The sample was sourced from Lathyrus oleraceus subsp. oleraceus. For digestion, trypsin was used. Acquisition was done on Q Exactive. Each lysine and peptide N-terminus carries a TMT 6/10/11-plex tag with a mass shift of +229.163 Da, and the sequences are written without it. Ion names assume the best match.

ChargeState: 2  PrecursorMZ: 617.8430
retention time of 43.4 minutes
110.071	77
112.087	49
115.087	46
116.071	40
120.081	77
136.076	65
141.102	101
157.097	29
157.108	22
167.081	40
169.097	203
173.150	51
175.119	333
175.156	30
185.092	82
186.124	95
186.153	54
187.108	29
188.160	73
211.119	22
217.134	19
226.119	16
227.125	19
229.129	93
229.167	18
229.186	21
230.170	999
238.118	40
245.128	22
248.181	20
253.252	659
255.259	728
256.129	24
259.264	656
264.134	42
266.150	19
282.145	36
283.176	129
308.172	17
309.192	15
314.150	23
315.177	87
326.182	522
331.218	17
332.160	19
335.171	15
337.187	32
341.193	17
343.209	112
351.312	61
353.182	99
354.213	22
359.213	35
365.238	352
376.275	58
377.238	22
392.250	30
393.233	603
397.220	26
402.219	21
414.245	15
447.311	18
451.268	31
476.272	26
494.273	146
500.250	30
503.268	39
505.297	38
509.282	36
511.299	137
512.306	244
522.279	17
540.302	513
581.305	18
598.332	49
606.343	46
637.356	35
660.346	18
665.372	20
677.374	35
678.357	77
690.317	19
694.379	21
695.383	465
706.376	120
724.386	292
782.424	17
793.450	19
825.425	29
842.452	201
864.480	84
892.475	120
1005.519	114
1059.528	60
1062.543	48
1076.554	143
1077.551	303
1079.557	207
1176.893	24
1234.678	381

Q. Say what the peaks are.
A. 112.087 (immonium R-NH3); 120.081 (immonium F); 136.076 (immonium Y); 141.102 (int(PA-CO)); 157.097 (int(PS-CO)); 157.108 (y1-H2O); 167.081 (int(PS-H2O)); 169.097 (int(PA)); 175.119 (y1); 185.092 (int(PS)); 217.134 (int(FP-CO)); 229.129 (y2-NH3); 230.170 (whole tag); 238.118 (int(SPA-H2O)); 245.128 (int(FP)); 256.129 (int(SPA)); 264.134 (int(PSP-H2O)); 266.150 (int(PAP)); 282.145 (int(PSP)); 314.150 (int(FPS-H2O)); 326.182 (y3-NH3); 332.160 (int(FPS)); 337.187 (int(PAPA)); 343.209 (y3); 353.182 (int(PSPA)); 365.238 (a1); 393.233 (b1); 397.220 (y4-NH3); 414.245 (y4); 494.273 (y5-NH3); 511.299 (y5); 512.306 (a2); 540.302 (b2); 581.305 (y6-NH3); 598.332 (y6); 637.356 (b3); 677.374 (y7-H2O); 678.357 (y7-NH3); 695.383 (y7); 706.376 (b4-H2O); 724.386 (b4); 825.425 (y8-NH3); 842.452 (y8); 864.480 (a6); 892.475 (b6); 1234.678 (p)

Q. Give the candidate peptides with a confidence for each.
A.
1. YFPSPAPAR (0.99)

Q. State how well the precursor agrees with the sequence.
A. Calc. m/z 617.8427, error +0.4 ppm.

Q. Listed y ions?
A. y1, y3, y4, y5, y6, y7 and y8.

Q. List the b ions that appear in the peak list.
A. b1, b2, b3, b4 and b6.

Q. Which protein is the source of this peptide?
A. Uncharacterized protein (KIW84_054967, A0A9D5AJ66, Pisum sativum), residues 157 to 165.